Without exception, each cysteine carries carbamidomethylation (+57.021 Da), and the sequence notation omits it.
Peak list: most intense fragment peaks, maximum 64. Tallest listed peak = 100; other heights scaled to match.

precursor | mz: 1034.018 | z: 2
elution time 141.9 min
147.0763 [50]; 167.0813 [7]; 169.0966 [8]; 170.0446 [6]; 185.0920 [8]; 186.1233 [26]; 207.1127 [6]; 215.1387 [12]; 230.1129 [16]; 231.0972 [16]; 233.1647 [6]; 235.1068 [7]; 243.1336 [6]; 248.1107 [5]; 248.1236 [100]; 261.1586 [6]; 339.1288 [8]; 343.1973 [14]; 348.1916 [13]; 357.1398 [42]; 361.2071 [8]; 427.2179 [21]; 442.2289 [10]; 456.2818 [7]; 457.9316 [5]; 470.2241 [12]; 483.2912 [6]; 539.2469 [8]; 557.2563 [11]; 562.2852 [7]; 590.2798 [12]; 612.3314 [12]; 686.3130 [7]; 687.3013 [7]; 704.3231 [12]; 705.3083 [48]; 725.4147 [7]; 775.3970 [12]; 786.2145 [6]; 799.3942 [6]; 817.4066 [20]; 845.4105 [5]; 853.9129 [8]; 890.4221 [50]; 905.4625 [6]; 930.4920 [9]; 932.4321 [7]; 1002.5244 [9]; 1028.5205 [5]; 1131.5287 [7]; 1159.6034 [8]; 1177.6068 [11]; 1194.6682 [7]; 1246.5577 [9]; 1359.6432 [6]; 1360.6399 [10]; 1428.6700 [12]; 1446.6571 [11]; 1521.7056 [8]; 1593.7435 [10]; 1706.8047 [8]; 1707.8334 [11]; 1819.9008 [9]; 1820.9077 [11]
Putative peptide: GKPSLEYDPGSDLSFLLTQ
Conf.: 0.99
PTMs: none
Elemental formula: C93H143N21O32
Theoretical neutral mass: 2066.0208 Da
Intensity explained: 79%
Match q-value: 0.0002
Order taken from the database: G1-K2, P3-L5, P9-S11
Fragment ions: y1 147.0763, int(PS-H2O) 167.0813, b2-NH3 169.0966, int(PS) 185.0920, b2 186.1233, int(SF-CO) 207.1127, int(LT) 215.1387, y2-H2O 230.1129, y2-NH3 231.0972, int(FL-CO) 233.1647, int(SF) 235.1068, int(LE) 243.1336, y2 248.1236, int(FL) 261.1586, y3-H2O 343.1973, int(LSF) 348.1916, int(DPGS) 357.1398, y3 361.2071, int(PSLE) 427.2179, y4-H2O 456.2818, int(PGSDL) 470.2241, b5 483.2912, b11-H2O 2+ 557.2563, int(PSLEY) 590.2798, b6 612.3314, int(PSLEYD) 705.3083, b7 775.3970, b16-NH3 2+ 845.4105, b16 2+ 853.9129, b8 890.4221, b11 1131.5287, y11-H2O 1159.6034, y11 1177.6068, b12 1246.5577, b13 1359.6432, b13 13C 1360.6399, b14-H2O 1428.6700, b14 1446.6571, b15 1593.7435, b16 1706.8047, b17 1819.9008, b17 13C 1820.9077

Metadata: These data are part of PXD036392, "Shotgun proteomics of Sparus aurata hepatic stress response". In terms of species, the sample is from Sparus aurata. Recorded for this sample: material: liver; trial: hypoxia; time: 48 h. Proteolysis: trypsin. MS/MS acquired on Q Exactive.